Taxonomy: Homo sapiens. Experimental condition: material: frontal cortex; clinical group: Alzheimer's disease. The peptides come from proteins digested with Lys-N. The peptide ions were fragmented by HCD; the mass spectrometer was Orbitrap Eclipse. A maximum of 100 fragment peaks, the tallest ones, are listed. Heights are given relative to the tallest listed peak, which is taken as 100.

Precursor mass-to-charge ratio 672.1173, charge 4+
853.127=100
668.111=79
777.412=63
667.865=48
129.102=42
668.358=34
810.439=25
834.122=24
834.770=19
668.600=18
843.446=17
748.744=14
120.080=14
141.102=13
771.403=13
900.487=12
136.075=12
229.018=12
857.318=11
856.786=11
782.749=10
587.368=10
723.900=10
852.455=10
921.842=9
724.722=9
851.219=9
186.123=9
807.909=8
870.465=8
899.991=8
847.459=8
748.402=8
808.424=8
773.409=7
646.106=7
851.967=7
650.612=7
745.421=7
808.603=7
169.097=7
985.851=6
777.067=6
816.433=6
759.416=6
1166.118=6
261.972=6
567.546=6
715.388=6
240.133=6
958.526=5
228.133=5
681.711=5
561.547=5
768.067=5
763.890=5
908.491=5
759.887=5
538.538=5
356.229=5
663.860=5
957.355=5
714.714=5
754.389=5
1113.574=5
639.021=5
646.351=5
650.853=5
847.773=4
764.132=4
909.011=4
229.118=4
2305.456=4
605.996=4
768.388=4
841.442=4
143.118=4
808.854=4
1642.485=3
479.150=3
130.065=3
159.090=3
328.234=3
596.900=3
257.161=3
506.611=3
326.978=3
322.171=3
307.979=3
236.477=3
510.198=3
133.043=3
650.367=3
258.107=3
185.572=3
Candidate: KGAVSAEQVIAGFNRLRQEQRGLAS
Estimated confidence: good
Modifications: none
Elemental formula: C114H193N39O36
Monoisotopic mass: 2684.4470 Da
Intensity explained: 56%
Protein match: Prefoldin subunit 2 (PFDN2, Q9UHV9)
Observed mass: 2684.440 Da
Order not shown by the fragments: G12-S25
Matched peaks: b3-H2O++ 120.080, b2-NH3 169.097, b2 186.123, internal-QV 228.133, b3-NH3 240.133, b3 257.161, internal-EQ 258.107, b7++ 322.171, a4 328.234, b4 356.229, y16+++ 605.996, y17+++ 639.021, precursor-NH3++++ 667.865, precursor-NH3++++ 13C 668.111, precursor-NH3++++ 13C2 668.358, y18+++ 681.711, y19+++ 724.722, y20+++ 748.402, b8 771.403, y21+++ 777.412, y22+++ 810.439, y14++ 816.433, y23+++ 834.122, y15-NH3++ 843.446, y15++ 851.967, b9-H2O 852.455, y24+++ 853.127, b9 870.465, y16-NH3++ 899.991, y16-NH3++ 13C 900.487, y16++ 908.491, y20-NH3++ 1113.574